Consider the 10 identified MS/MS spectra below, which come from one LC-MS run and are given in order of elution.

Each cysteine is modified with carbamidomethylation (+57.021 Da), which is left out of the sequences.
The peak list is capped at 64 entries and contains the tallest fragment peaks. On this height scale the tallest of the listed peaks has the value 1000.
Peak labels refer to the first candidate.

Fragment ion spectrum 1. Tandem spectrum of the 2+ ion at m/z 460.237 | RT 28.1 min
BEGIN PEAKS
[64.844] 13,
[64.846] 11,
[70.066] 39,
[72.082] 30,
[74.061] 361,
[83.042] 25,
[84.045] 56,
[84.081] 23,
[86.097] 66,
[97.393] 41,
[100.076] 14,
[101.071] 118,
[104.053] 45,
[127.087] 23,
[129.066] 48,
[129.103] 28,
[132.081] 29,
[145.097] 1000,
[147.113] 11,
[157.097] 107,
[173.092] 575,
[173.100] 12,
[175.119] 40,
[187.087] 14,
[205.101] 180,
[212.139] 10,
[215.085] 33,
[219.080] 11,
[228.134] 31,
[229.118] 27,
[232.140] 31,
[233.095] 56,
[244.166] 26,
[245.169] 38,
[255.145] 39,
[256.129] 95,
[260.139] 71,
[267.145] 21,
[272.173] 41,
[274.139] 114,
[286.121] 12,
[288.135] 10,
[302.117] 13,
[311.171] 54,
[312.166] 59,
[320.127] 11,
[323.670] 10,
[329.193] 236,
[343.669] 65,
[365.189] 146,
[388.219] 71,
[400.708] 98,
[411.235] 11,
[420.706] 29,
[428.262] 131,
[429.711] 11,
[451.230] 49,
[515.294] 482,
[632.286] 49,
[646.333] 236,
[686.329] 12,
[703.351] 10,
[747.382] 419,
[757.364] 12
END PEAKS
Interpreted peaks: 70.07 P immonium, 72.08 V immonium, 74.06 a1, 104.05 M immonium, 129.10 internal VG-CO, 145.10 a2, 157.10 internal VG, 173.09 b2, 175.12 y1, 205.10 internal TM-CO, 215.09 internal TM-H2O, 219.08 internal MS, 233.10 internal TM, 255.15 y2-NH3, 256.13 b3-H2O, 272.17 y2, 274.14 b3, 302.12 internal TMS-H2O, 312.17 y3-NH3, 320.13 internal TMS, 323.67 y6++, 329.19 y3, 365.19 y7-H2O++, 400.71 y8-H2O++, 411.24 y4-NH3, 428.26 y4, 451.23 p-H2O++, 515.29 y5, 646.33 y6, 747.38 y7
Candidate: TATMSVGPR (99%)

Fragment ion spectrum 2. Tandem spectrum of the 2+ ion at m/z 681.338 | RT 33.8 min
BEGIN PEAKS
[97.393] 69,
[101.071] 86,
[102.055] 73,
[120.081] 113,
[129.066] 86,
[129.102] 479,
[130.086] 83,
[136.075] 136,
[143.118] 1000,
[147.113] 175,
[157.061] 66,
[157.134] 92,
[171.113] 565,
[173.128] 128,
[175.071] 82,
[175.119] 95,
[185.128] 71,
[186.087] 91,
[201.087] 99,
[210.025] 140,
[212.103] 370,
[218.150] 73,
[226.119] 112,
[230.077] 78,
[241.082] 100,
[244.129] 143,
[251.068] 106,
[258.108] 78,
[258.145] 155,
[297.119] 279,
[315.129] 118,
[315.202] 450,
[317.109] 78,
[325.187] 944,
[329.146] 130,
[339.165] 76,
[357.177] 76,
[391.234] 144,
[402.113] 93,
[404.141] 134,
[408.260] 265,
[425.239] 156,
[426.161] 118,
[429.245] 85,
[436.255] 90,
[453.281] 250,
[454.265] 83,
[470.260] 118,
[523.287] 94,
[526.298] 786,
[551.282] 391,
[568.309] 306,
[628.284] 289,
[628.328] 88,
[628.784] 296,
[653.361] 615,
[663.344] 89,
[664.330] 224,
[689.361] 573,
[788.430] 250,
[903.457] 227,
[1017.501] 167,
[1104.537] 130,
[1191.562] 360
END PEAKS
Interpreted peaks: 129.10 y1-H2O, 130.09 y1-NH3, 136.08 Y immonium, 143.12 a2, 147.11 y1, 171.11 b2, 218.15 y2, 258.15 b3, 315.20 y3, 317.11 internal SND, 329.15 internal NDV, 404.14 internal SSND, 429.25 y4, 526.30 y5, 689.36 y6, 788.43 y7, 903.46 y8, 1017.50 y9, 1104.54 y10, 1191.56 y11
Candidate: AVSSNDVYPNPAK (99%)

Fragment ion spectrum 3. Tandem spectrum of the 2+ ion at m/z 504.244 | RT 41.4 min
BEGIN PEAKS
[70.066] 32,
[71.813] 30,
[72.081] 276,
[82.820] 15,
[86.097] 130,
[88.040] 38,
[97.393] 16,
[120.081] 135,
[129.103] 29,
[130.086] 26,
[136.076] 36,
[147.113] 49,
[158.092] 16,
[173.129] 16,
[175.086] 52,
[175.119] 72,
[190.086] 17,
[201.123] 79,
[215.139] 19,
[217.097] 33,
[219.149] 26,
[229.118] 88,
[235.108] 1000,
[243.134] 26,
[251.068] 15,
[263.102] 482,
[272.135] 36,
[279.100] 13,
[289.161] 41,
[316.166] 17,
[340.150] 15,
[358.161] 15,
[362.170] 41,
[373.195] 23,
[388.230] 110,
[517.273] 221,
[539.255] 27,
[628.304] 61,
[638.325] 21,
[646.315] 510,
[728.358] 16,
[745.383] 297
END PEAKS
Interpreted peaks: 72.08 V immonium, 88.04 a1, 120.08 F immonium, 158.09 y1-NH3, 175.12 y1, 201.12 internal VE-CO, 229.12 internal VE, 235.11 a2, 263.10 b2, 272.14 y2-NH3, 289.16 y2, 340.15 internal VEE-H2O, 358.16 internal VEE, 362.17 b3, 373.20 y6++, 388.23 y3, 517.27 y4, 628.30 y5-H2O, 646.32 y5, 728.36 y6-NH3, 745.38 y6
Candidate: DFVEEVNR (99%)

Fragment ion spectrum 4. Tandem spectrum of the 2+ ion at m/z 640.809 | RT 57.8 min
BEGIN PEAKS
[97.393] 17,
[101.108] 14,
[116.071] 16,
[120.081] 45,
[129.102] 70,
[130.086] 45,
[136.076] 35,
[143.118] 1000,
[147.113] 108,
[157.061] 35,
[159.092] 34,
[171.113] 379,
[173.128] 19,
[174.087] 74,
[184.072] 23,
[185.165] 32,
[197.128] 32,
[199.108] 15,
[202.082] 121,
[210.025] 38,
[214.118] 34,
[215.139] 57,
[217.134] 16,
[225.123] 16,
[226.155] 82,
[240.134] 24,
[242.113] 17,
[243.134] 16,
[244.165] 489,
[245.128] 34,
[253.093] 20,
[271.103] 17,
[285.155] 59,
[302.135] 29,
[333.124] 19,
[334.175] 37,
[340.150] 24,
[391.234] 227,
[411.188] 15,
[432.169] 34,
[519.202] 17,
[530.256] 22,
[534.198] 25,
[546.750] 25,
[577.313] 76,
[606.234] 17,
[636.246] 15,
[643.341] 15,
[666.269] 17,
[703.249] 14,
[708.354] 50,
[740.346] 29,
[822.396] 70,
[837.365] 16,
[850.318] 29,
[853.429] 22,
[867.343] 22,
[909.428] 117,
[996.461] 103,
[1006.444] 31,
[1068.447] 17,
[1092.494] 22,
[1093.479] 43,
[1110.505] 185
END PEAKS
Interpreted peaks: 101.11 K immonium, 120.08 F immonium, 129.10 y1-H2O, 130.09 y1-NH3, 143.12 a2, 147.11 y1, 159.09 W immonium, 171.11 b2, 174.09 internal NS-CO, 184.07 internal NS-H2O, 202.08 internal NS, 214.12 internal VN, 217.13 internal FP-CO, 226.16 y2-H2O, 244.17 y2, 245.13 internal FP, 285.16 b3, 333.12 internal SNM, 391.23 y3, 432.17 internal NMW, 519.20 internal SNMW, 546.75 y9-H2O++, 577.31 y4, 708.35 y5, 822.40 y6, 909.43 y7, 996.46 y8, 1092.49 y9-H2O, 1093.48 y9-NH3, 1110.51 y9
Candidate: AVNSSNMWFPK (99%)

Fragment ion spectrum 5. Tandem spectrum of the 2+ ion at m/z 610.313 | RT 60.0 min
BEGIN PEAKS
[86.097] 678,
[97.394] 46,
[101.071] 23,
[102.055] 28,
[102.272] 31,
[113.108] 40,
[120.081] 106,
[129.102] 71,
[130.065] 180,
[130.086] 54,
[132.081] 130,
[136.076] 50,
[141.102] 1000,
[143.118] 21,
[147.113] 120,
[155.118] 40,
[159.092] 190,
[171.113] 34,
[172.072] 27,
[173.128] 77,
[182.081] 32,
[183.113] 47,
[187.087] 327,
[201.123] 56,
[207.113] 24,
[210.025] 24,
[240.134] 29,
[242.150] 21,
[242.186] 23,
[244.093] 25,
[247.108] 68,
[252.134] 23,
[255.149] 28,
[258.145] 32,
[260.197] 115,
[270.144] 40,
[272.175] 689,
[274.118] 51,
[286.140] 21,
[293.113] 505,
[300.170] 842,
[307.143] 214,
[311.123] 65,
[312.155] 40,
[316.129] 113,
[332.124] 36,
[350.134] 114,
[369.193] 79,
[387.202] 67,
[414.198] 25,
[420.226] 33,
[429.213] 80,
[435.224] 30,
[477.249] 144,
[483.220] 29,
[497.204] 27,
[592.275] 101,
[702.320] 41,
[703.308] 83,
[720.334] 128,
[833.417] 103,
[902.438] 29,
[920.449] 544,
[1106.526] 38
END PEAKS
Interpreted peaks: 86.10 L/I immonium, 101.07 Q immonium, 129.10 y1-H2O, 130.09 y1-NH3, 143.12 internal GI-CO, 147.11 y1, 159.09 W immonium, 171.11 internal GI, 173.13 internal SI-CO, 183.11 internal SI-H2O, 201.12 internal SI, 242.15 internal IQ, 244.09 internal QD, 272.18 a2, 274.12 internal WS, 286.14 internal DGI, 300.17 b2, 307.14 y2, 369.19 b3-H2O, 387.20 b3, 414.20 internal IQDG, 420.23 y3, 477.25 y4, 592.28 y5, 702.32 y6-H2O, 703.31 y6-NH3, 720.33 y6, 833.42 y7, 902.44 y8-H2O, 920.45 y8, 1106.53 y9
Candidate: LWSIQDGICK (99%)

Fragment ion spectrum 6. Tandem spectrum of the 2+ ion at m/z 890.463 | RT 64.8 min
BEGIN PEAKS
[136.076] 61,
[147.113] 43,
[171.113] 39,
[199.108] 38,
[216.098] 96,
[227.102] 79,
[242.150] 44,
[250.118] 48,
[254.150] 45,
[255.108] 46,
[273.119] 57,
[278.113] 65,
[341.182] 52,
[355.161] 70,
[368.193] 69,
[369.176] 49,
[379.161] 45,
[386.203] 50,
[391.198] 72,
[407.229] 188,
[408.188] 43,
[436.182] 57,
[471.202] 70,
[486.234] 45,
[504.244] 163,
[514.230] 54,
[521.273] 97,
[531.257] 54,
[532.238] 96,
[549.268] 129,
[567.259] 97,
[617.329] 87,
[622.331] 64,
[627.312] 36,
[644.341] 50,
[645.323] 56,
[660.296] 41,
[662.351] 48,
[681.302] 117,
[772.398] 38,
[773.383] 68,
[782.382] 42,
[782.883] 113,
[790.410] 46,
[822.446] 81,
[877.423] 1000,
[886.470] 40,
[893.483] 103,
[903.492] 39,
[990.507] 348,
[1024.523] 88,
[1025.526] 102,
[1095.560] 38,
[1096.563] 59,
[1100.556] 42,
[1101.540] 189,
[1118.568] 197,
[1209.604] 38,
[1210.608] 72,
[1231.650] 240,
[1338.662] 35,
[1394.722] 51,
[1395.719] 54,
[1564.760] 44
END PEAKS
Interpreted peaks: 136.08 Y immonium, 147.11 y1, 171.11 b2, 242.15 internal IQ, 250.12 internal NY-CO, 254.15 b3-H2O, 255.11 internal GTN-H2O, 273.12 internal GTN, 278.11 internal NY, 368.19 b4-H2O, 369.18 b4-NH3, 379.16 internal TNY, 386.20 b4, 391.20 internal NYI, 407.23 y3, 436.18 internal GTNY, 471.20 internal PVNC, 521.27 a5, 531.26 b5-H2O, 532.24 b5-NH3, 549.27 b5, 567.26 y4, 644.34 b6-H2O, 645.32 b6-NH3, 662.35 b6, 681.30 y5, 772.40 b7-H2O, 773.38 b7-NH3, 790.41 b7, 877.42 y7, 886.47 b8-NH3, 903.49 b8, 990.51 y8, 1101.54 y9-NH3, 1118.57 y9, 1231.65 y10, 1394.72 y11, 1395.72 y11 isotope
Candidate: LGTNYIQLPVNCPYK (99%)
Probably co-isolated: NTPEQNAMATVTAFQR, 2+, precursor 889.93. Ions: 216.10 b2, 622.33 y5, 822.45 y7, 893.48 y8, 1024.52 y9, 1095.56 y10, 1209.60 y11

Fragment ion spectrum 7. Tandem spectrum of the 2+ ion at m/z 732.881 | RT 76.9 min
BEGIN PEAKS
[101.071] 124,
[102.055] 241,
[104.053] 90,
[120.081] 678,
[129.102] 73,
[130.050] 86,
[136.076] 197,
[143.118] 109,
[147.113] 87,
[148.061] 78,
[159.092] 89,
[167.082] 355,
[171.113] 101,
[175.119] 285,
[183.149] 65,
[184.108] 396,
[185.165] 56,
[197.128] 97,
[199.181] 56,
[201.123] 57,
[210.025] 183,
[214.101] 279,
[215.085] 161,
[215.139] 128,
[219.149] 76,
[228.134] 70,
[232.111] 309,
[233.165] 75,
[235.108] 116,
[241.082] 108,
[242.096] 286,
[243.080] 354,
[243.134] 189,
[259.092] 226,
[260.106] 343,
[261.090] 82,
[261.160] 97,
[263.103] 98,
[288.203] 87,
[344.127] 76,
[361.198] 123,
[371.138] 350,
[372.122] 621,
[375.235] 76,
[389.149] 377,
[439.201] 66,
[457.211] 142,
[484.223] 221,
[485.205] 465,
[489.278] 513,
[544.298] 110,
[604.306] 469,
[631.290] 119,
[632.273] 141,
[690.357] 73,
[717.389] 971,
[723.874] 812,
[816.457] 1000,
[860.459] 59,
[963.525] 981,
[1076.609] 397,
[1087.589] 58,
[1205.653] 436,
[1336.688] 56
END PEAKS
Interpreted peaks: 101.07 a1, 102.06 E immonium, 104.05 M immonium, 120.08 F immonium, 175.12 y1, 201.12 internal SL, 215.14 internal EL-CO, 232.11 a2, 233.17 internal LF-CO, 242.10 b2-H2O, 243.08 b2-NH3, 243.13 internal EL, 260.11 b2, 261.09 internal ME, 261.16 internal LF, 288.20 y2, 371.14 b3-H2O, 372.12 b3-NH3, 375.24 y3, 389.15 b3, 484.22 b4-H2O, 485.21 b4-NH3, 489.28 y4, 604.31 y5, 631.29 b5-H2O, 632.27 b5-NH3, 717.39 y6, 723.87 p-H2O++, 816.46 y7, 963.53 y8, 1076.61 y9, 1205.65 y10, 1336.69 y11
Candidate: QMELFVLDNSLR (99%)

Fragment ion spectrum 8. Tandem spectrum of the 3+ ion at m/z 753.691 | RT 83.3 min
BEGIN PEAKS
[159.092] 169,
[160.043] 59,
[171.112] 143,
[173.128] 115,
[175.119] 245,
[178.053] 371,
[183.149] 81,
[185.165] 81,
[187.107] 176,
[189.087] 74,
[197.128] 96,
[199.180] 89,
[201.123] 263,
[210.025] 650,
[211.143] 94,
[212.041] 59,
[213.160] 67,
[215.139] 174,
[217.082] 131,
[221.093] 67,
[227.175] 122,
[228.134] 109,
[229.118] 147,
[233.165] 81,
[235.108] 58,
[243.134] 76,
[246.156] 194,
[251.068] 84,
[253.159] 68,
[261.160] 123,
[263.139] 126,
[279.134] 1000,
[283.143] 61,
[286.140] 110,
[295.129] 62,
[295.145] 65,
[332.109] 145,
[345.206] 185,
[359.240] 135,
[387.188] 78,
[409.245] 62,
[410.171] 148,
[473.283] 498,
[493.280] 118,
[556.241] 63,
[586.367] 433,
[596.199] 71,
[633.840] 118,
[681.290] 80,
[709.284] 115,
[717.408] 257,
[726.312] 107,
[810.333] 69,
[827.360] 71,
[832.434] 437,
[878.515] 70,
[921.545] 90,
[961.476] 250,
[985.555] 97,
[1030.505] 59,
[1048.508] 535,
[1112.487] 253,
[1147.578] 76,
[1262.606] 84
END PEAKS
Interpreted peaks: 175.12 y1, 221.09 b2, 246.16 y2, 286.14 internal GLD, 332.11 internal SED, 359.24 y3, 387.19 internal TGLD, 473.28 y4, 586.37 y5, 596.20 b5-NH3, 709.28 b6-NH3, 717.41 y6, 726.31 b6, 810.33 b7-NH3, 827.36 b7, 832.43 y7, 961.48 y8, 1030.51 y9-H2O, 1048.51 y9, 1112.49 b10, 1147.58 y10, 1262.61 y11
Candidate: YGYDNLTGLDVSEDMLNIAR (99%)

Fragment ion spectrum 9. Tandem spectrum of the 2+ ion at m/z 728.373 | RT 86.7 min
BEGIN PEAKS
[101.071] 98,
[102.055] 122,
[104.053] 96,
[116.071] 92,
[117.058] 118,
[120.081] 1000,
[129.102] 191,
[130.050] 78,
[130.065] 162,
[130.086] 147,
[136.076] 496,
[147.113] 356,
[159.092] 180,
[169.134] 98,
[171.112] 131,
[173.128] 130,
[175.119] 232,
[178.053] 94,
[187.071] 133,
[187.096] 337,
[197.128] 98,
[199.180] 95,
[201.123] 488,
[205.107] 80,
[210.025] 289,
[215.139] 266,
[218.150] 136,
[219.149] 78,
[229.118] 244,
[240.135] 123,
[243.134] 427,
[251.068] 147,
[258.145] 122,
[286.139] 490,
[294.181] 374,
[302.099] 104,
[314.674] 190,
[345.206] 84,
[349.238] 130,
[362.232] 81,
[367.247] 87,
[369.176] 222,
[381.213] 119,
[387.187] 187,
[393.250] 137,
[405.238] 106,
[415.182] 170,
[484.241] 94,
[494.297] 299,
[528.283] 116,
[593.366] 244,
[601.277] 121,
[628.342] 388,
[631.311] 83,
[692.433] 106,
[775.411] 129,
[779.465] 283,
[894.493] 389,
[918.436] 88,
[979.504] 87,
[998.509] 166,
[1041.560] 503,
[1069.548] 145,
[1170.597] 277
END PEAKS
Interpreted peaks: 102.06 E immonium, 120.08 F immonium, 129.10 y1-H2O, 130.09 y1-NH3, 147.11 y1, 258.15 a3, 286.14 b3, 294.18 y2, 387.19 a4, 393.25 y3, 415.18 b4, 494.30 y4, 593.37 y5, 692.43 y6, 779.47 y7, 894.49 y8, 1041.56 y9, 1170.60 y10
Candidate: GDLEFDSVVTVFK (99%)

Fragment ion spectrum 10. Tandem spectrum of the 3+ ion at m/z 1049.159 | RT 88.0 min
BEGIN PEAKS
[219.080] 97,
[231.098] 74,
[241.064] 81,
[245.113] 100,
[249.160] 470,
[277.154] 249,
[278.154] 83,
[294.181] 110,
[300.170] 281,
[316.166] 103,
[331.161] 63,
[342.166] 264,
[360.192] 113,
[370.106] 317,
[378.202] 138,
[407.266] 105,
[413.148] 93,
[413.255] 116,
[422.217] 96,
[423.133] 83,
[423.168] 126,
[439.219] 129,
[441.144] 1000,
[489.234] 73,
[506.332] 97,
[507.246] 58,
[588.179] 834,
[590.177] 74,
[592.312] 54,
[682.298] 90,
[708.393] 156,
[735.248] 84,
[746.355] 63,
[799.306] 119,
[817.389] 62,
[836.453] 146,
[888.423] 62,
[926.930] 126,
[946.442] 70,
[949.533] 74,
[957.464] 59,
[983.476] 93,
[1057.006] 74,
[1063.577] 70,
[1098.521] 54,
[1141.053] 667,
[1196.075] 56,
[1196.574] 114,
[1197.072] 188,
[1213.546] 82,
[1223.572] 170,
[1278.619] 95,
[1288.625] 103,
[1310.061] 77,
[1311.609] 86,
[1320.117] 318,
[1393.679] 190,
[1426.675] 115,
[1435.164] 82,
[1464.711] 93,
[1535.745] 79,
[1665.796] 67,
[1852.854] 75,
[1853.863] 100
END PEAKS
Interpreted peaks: 249.16 a2, 277.15 b2, 294.18 y2, 360.19 b3-H2O, 378.20 b3, 407.27 y3, 489.23 b4-H2O, 506.33 y4, 507.25 b4, 708.39 y6, 836.45 y7, 949.53 y8, 1063.58 y9, 1311.61 y23-NH3++, 1320.12 y23++, 1426.68 y12, 1435.16 y25++
Candidate: LYTEPSSTLHQEFADSEM[Oxidation]NLQSDVLFK (90%)

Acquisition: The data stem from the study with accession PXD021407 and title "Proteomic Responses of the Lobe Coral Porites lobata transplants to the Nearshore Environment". Sampled organism(s): Porites lobata. Reciprocal transplant experiment with lobe coral colonies from a polluted nearshore site and a less polluted offshore site, testing whether the populations are locally adapted. Fragments of three colonies per population were back- or cross-transplanted for 30 days (4 origin-by-site treatments) and the coral host proteome was compared. Coral host S9 fraction in 6 M urea, centrifuged to remove zooxanthellae; reduced, alkylated, trypsin-digested; nanoLC C18 (5-35% acetonitrile, 90 min) on Q Exactive, top-20 DDA, triplicate injections, QC every 5th injection. Experimental condition: material: coral fragment; extract: host S9 post-mitochondrial protein fraction, tryptic digest. Digestion enzyme: trypsin. Acquisition: HCD on Q Exactive.